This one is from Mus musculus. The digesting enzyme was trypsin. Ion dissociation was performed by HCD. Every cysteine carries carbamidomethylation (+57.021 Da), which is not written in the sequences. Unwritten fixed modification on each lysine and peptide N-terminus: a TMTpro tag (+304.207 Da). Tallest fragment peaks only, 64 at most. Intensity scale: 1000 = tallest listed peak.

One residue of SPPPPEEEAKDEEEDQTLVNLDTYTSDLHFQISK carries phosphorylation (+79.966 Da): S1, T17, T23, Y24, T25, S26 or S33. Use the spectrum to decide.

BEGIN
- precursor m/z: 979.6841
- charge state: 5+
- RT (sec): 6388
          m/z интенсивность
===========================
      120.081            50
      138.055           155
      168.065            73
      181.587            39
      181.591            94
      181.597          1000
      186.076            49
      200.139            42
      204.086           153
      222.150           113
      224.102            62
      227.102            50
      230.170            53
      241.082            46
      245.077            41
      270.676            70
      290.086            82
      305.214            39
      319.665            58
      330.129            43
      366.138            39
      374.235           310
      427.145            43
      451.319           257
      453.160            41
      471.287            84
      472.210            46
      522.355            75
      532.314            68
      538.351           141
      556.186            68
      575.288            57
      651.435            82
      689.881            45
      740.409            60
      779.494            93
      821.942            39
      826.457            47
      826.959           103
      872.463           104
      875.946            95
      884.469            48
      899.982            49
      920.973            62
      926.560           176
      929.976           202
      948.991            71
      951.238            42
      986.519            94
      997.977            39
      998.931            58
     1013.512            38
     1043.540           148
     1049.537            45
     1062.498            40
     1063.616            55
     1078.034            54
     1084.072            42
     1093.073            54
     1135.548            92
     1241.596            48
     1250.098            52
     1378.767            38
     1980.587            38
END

ion(s): b1 at 472.210, b10 2+ at 875.946 and b13 2+ at 1062.498 | fits: S1 | does not fit: T17. The fragment evidence, y12 2+ at 872.463, y13 2+ at 929.976 and y15 2+ at 1043.540, agrees with S1 but not with T23. For y12 2+ at 872.463, y13 2+ at 929.976 and y15 2+ at 1043.540, S1 gives a match and placement on Y24 gives none. The site is S1: S[Phospho]PPPPEEEAKDEEEDQTLVNLDTYTSDLHFQISK.

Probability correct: 0.99
Labelled peaks: imm. F = 120.081 | internal-PE = 227.102 | internal-DE = 245.077 | intact tag = 305.214 | internal-EEA = 330.129 | y1 = 451.319 | b2-H3PO4 = 471.287 | b1 = 472.210 | y6 2+ = 532.314 | y2 = 538.351 | y3 = 651.435 | y9 2+ = 689.881 | y10 2+ = 740.409 | y4 = 779.494 | y11 2+ = 821.942 | b10-H3PO4 2+ = 826.959 | y12 2+ = 872.463 | b10 2+ = 875.946 | b11-H3PO4 2+ = 884.469 | y13-H2O 2+ = 920.973 | y5 = 926.560 | y13 2+ = 929.976 | b12-H3PO4 2+ = 948.991 | y14 2+ = 986.519 | b12 2+ = 997.977 | b13-H3PO4 2+ = 1013.512 | y15 2+ = 1043.540 | b13 2+ = 1062.498 | y6 = 1063.616 | b14-H3PO4 2+ = 1078.034 | y16-H2O 2+ = 1084.072 | y16 2+ = 1093.073 | b15-H3PO4 2+ = 1135.548 | b17-H3PO4 2+ = 1250.098 | y9 = 1378.767